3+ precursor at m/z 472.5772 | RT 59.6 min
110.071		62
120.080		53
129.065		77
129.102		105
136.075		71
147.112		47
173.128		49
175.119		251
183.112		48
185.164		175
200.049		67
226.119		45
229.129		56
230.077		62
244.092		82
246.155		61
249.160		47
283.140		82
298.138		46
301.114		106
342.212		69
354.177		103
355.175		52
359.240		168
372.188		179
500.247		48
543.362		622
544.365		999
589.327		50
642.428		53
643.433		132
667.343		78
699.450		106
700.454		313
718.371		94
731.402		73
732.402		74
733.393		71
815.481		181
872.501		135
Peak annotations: no assignments
Suggested sequence: no confident match
Measured neutral mass: 1414.710 Da

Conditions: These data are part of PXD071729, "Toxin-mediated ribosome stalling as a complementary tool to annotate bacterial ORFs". Sample source (organism): Mycobacterium tuberculosis H37Rv. Digestion protease: trypsin. The peptides were measured on Orbitrap Eclipse.